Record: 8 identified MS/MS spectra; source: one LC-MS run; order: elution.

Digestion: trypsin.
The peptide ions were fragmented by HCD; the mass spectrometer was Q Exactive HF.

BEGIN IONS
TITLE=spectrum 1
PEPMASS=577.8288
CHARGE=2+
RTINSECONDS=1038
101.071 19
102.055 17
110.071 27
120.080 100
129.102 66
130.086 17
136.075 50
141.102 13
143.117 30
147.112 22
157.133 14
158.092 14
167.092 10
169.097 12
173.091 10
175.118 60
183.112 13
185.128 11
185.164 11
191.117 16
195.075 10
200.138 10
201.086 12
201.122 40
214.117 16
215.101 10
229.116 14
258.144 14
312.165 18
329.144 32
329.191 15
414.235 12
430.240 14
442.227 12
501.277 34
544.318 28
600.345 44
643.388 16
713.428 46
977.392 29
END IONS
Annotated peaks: 175.118 y1 +R | 329.191 y3 +PG | 430.240 y4 +T | 501.277 y5 +A | 600.345 y6 +V | 713.428 y7 +L | 214.117 b3 +GGV | 329.144 b4 +D | 442.227 b5 +I | 158.092 y1-NH3 | 312.165 y3-NH3 | 414.235 a5
Matches:
1. GGVDILVATPGR (confident)
Precursor mass error: -2.1 ppm; Share of listed intensity explained: 33%; Bond coverage: 8 of 11

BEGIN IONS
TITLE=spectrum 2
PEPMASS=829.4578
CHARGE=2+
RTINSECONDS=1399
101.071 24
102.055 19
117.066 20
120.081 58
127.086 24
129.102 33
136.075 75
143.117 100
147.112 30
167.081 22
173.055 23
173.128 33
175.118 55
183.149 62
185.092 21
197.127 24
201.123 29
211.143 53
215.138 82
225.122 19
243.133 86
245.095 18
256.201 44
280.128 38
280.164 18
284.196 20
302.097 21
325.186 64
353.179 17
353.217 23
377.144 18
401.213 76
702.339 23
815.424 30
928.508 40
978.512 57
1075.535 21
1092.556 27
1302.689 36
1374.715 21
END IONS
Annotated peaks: 147.112 y1 +K | 978.512 y8 | 1092.556 y9 +N | 1302.689 y11 +PL | 243.133 b2 +EL | 129.102 y1-H2O | 1075.535 y9-NH3 | 225.122 b2-H2O | 102.055 a1 | 215.138 a2 | 325.186 int(PLN) | 136.075 Y immonium
Matches:
1. ELLPLNPLYSEELK (probable)
Precursor mass error: +2.2 ppm; Share of listed intensity explained: 37%; Bond coverage: 5 of 13

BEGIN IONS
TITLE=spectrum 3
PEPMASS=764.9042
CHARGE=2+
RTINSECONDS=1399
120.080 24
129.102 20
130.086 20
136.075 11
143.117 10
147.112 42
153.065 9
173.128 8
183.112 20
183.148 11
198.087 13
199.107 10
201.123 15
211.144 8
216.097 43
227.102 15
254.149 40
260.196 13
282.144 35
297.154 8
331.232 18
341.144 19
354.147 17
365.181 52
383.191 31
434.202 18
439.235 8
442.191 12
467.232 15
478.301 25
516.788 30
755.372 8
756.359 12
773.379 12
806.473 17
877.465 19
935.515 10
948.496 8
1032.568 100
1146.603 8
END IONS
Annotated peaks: 147.112 y1 +K | 260.196 y2 +I | 331.232 y3 +A | 478.301 y4 +F | 806.473 y7 +NTL | 935.515 y8 +E | 1032.568 y9 +P | 516.788 y9 2+ | 1146.603 y10 +N | 282.144 b3 +[Gln->pyro-Glu]-QAV | 383.191 b4 +T | 129.102 y1-H2O | 130.086 y1-NH3 | 365.181 b4-H2O | 254.149 a3 | 173.128 int(VT-CO) | 183.112 int(VT-H2O) | 198.087 int(TN-H2O) | 199.107 int(PE-CO) | 201.123 int(VT) | 216.097 int(TN) | 227.102 int(PE) | 341.144 int(NPE) | 442.191 int(TNPE) | 120.080 F immonium
Matches:
1. [Gln->pyro-Glu]-QAVTNPENTLFAIK (confident)
Precursor mass error: +0.4 ppm; Share of listed intensity explained: 79%; Bond coverage: 9 of 13

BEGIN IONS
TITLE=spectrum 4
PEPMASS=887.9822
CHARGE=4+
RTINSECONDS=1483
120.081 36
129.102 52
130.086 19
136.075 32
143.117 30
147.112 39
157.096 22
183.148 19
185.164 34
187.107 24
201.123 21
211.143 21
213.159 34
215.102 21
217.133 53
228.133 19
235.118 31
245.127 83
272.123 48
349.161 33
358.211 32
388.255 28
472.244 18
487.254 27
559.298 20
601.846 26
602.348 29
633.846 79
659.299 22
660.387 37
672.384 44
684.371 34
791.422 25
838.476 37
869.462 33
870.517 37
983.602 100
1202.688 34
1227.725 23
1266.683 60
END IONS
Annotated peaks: 147.112 y1 +K | 388.255 y4 +AAV | 602.348 y6 +VD | 838.476 y8 +HV | 1266.683 y12 | 633.846 y12 2+ | 684.371 y13 2+ +T | 791.422 y15 2+ +DV | 869.462 y17 2+ +GV | 213.159 b2 +LV | 660.387 b6 | 870.517 b8 +PI | 983.602 b9 +I | 1227.725 b11 +PF | 129.102 y1-H2O | 130.086 y1-NH3 | 1202.688 y12-CH4SO | 601.846 y12-CH4SO 2+ | 185.164 a2 | 157.096 int(GV) | 183.148 int(PI-CO) | 187.107 int(VD-CO) | 201.123 int(VT) | 211.143 int(PI) | 215.102 int(VD) | 217.133 int(PF-CO) | 228.133 int(GIG) | 235.118 int(PH) | 245.127 int(PF) | 272.123 int(GVD) | 349.161 int(PHN) | 358.211 int(IPF) | 487.254 int(PFIE) | 559.298 int(PHNPI) | 659.299 int(PFIEGD) | 672.384 int(PHNPII) | 120.081 F immonium
Matches:
1. LVVPHNPIIPFIEGDGIGVDVTPAM[Oxidation]IHVVDAAVK (probable)
Precursor mass error: -3.3 ppm; Share of listed intensity explained: 94%; Bond coverage: 13 of 33

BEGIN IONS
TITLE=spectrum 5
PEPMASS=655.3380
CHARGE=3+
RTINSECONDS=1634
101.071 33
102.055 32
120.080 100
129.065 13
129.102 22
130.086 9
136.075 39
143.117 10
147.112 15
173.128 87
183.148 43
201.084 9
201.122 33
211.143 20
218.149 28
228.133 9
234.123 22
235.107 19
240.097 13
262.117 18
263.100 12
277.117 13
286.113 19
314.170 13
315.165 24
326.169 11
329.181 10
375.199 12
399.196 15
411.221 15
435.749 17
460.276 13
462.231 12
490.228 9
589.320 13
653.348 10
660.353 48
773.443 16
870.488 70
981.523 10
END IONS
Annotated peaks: 147.112 y1 +K | 218.149 y2 +A | 460.276 y4 +LE | 589.320 y5 +E | 660.353 y6 +A | 773.443 y7 +I | 870.488 y8 +P | 435.749 y8 2+ | 201.122 b2 +SL | 315.165 b3 +N | 462.231 b4 +F | 129.102 y1-H2O | 130.086 y1-NH3 | 329.181 y3-H2O | 981.523 y9-NH3 | 173.128 a2 | 183.148 int(PI-CO) | 201.084 int(AE) | 211.143 int(PI) | 228.133 int(LN) | 234.123 int(NF-CO) | 235.107 int(DF-CO) | 262.117 int(NF) | 263.100 int(DF) | 277.117 int(FE) | 314.170 int(IAE) | 375.199 int(LNF) | 411.221 int(PIAE) | 490.228 int(NFLD) | 653.348 int(PIAELE) | 101.071 Q immonium | 102.055 E immonium | 120.080 F immonium
Matches:
1. SLNFLDFEQPIAELEAK (confident)
Precursor mass error: -0.9 ppm; Share of listed intensity explained: 87%; Bond coverage: 10 of 16

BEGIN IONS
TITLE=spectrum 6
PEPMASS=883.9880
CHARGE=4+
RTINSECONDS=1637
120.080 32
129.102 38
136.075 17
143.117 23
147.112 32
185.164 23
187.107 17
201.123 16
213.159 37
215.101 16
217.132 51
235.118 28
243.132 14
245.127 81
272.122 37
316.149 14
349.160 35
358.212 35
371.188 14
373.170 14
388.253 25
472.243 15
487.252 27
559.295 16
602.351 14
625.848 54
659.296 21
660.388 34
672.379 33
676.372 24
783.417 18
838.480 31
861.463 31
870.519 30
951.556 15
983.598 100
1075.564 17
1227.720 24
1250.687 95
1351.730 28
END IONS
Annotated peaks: 147.112 y1 +K | 388.253 y4 +AAV | 602.351 y6 +VD | 838.480 y8 +HV | 951.556 y9 +I | 1250.687 y12 +PAM | 625.848 y12 2+ | 1351.730 y13 +T | 676.372 y13 2+ | 783.417 y15 2+ +DV | 861.463 y17 2+ +GV | 213.159 b2 +LV | 660.388 b6 | 870.519 b8 +PI | 983.598 b9 +I | 1227.720 b11 +PF | 129.102 y1-H2O | 185.164 a2 | 187.107 int(VD-CO) | 201.123 int(VT) | 215.101 int(VD) | 217.132 int(PF-CO) | 235.118 int(PH) | 243.132 int(IE) | 245.127 int(PF) | 272.122 int(GVD) | 316.149 int(DVT) | 349.160 int(PHN) | 358.212 int(IPF) | 371.188 int(GVDV) | 487.252 int(PFIE) | 559.295 int(PHNPI) | 672.379 int(PHNPII) | 120.080 F immonium
Matches:
1. LVVPHNPIIPFIEGDGIGVDVTPAMIHVVDAAVK (probable)
Precursor mass error: +1.9 ppm; Share of listed intensity explained: 91%; Bond coverage: 14 of 33

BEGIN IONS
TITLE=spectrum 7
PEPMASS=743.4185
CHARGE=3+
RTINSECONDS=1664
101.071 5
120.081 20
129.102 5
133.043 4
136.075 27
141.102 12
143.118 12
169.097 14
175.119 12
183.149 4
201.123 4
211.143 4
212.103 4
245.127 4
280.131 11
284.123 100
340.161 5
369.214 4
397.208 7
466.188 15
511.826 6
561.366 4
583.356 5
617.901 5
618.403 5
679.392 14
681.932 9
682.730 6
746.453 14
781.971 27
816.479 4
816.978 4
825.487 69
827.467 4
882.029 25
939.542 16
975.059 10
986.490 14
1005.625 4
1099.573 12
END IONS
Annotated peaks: 175.119 y1 +R | 583.356 y5 | 511.826 y9 2+ | 561.366 y10 2+ +V | 617.901 y11 2+ +L | 681.932 y12 2+ +Q | 746.453 y13 2+ +E | 781.971 y14 2+ +A | 825.487 y15 2+ +S | 882.029 y16 2+ +L | 939.542 y17 2+ +D | 975.059 y18 2+ +A | 682.730 y19 3+ +P | 280.131 b3 +[Gln->pyro-Glu]-QAP | 466.188 b5 +AD | 1005.625 y9-NH3 | 816.479 y15-H2O 2+ | 816.978 y15-NH3 2+ | 141.102 int(AP-CO) | 169.097 int(AP) | 183.149 int(PL-CO) | 201.123 int(LS) | 211.143 int(PL) | 284.123 int(PAD) | 397.208 int(PADL) | 101.071 Q immonium | 618.403 y11 2+ isotope
Matches:
1. [Gln->pyro-Glu]-QAPADLSAEQLVGLLRPLTPR (confident)
Precursor mass error: +0.5 ppm; Share of listed intensity explained: 76%; Bond coverage: 13 of 20

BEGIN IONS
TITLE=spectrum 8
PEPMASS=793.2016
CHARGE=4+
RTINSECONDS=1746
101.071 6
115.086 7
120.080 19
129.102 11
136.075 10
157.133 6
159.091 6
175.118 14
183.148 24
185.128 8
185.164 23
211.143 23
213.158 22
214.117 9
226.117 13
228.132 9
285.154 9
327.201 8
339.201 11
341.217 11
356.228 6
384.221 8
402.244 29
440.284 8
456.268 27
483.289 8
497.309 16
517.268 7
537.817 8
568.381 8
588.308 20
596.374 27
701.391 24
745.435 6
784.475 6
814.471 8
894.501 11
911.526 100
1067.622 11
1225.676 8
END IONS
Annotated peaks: 175.118 y1 +R | 402.244 y4 +GGI | 517.268 y5 +D | 588.308 y6 +A | 701.391 y7 +I | 814.471 y8 +L | 911.526 y9 +P | 456.268 y9 2+ | 1067.622 y11 +GV | 1225.676 y13 +GT | 213.158 b2 +IV | 341.217 b4 +AG | 440.284 b5 +V | 497.309 b6 +G | 596.374 b7 +V | 894.501 y9-NH3 | 185.164 a2 | 568.381 a7 | 157.133 int(AI-CO) | 183.148 int(PL-CO) | 185.128 int(AI) | 211.143 int(PL) | 214.117 int(NV) | 226.117 int(PQ) | 228.132 int(VAG) | 285.154 int(ANV) | 327.201 int(VAGV) | 339.201 int(PQI) | 101.071 Q immonium
Matches:
1. IVAGVGVPQISAIANVAAALEGTGVPLIADGGIR (probable)
Precursor mass error: -3.1 ppm; Share of listed intensity explained: 84%; Bond coverage: 14 of 33